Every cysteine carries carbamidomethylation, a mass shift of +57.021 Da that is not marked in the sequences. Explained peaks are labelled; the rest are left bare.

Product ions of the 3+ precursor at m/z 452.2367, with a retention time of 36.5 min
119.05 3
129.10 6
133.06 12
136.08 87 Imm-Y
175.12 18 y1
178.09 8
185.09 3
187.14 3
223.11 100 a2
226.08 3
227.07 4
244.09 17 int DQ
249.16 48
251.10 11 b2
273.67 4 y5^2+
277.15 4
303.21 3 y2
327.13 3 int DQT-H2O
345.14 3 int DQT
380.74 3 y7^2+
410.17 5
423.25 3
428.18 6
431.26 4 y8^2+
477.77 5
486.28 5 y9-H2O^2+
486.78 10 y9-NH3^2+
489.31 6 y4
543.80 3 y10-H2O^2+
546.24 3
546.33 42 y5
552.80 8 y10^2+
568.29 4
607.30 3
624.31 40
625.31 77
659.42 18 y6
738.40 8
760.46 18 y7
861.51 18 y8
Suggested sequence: SYDQTTIGSVKR
Probability correct: 0.99
Modifications: none; Matched intensity: 61%; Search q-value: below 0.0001; Protein: Integrase phage SPbeta (BATR1942_07680, A0ABN3Z8P0); Neutral mass: 1353.688 Da; Residues the ladder does not order: S1-Y2, D3-Q4, S9-V10

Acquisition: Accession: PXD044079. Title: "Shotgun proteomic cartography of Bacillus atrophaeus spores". This sample is of Bacillus atrophaeus ATCC 9372 origin. Sample details: strain: ATCC 9372; material: spores; extract: SDS-PAGE single band, trypsin digest. Enzymatic digestion was performed using trypsin. What were the spectra measured on? Q Exactive HF.